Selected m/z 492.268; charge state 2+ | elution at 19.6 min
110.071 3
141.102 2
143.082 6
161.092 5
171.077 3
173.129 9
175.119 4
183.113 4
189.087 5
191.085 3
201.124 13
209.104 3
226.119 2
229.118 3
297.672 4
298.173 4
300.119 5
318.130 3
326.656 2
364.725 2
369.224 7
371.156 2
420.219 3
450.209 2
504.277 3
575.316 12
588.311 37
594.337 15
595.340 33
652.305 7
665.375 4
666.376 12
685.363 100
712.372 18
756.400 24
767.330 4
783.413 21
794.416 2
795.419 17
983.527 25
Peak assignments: immonium H 110.071 | a2 173.129 | y1 175.119 | b2-H2O 183.113 | b2 201.124 | y4 504.277 | y5 575.316 | y6 712.372 | y7 783.413 | p 983.527
Proposed sequence: TVAHAISER
Conf.: 0.99
Alternative assignments: none found
Chemical formula: C41H70N14O14
Backbone bonds with an ion: 5 of 8
Source protein: SWI/SNF-related matrix-associated actin-dependent regulator of chromatin subfamily A member 2 (SMARCA2, P51531)
Protein positions: 703-711
Species: Homo sapiens
Measured neutral mass: 982.521 Da
Order not fixed by the main ion series: T1-V2, I6-E8
Probably mixed in: TSEAPQPPR (2+), giving b2 189.087 | b3 318.130 | y3 369.224 | y5 594.337 | y6 665.375 | y7 794.416

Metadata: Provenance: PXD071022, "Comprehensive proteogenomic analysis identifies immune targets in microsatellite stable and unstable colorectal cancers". The sample derives from Homo sapiens. Sample details: material: primary tumor tissue (colon); clinical group: colorectal adenocarcinoma; extract: HLA class I peptides (W6/32 immunoprecipitation). Keep in mind that nobody digested this sample with a protease before measuring it. Instrument for these spectra: Orbitrap Ascend.